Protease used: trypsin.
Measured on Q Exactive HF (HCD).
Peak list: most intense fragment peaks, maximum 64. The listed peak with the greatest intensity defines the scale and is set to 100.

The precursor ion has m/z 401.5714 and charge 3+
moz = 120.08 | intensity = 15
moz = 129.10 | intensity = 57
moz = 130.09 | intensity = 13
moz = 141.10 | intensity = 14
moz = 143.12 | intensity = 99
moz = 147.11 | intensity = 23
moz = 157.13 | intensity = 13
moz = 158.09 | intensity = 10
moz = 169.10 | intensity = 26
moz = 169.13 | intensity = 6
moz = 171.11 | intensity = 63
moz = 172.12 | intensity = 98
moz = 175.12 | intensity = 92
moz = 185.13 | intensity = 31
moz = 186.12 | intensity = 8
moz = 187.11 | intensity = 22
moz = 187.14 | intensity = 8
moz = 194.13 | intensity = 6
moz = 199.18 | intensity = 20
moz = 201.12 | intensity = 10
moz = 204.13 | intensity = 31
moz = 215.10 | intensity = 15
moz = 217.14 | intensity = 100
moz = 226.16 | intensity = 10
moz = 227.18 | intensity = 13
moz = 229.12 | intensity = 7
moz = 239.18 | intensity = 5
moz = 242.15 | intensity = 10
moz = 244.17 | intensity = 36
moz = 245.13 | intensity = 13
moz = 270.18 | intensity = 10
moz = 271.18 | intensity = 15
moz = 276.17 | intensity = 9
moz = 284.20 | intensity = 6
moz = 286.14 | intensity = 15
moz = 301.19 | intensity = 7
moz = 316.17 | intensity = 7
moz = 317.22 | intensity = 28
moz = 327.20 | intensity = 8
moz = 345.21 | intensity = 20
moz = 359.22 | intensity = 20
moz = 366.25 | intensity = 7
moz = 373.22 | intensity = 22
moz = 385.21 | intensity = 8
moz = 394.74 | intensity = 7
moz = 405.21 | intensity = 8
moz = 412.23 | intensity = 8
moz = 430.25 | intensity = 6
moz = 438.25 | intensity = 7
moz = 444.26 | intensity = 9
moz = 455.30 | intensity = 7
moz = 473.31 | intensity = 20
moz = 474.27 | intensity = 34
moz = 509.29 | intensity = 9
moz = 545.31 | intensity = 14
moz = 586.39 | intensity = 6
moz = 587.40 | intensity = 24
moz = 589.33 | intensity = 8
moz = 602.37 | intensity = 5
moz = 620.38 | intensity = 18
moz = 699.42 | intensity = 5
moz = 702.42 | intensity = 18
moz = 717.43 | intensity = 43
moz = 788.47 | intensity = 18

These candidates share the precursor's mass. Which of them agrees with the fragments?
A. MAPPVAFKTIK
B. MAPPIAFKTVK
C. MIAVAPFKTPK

Candidate C.

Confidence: 99%
Marked peaks: 120.08 = immonium F, 129.10 = y1-H2O, 130.09 = y1-NH3, 147.11 = y1, 217.14 = a2, 226.16 = y2-H2O, 242.15 = AVA internal, 244.17 = y2, 245.13 = b2, 284.20 = IAV internal, 316.17 = b3, 327.20 = y3-H2O, 345.21 = y3, 359.22 = y6++, 373.22 = PFK internal, 394.74 = y7++, 444.26 = APFK internal, 455.30 = y4-H2O, 473.31 = y4, 474.27 = PFKT internal, 602.37 = y5-H2O, 620.38 = y5, 699.42 = y6-H2O, 717.43 = y6, 788.47 = y7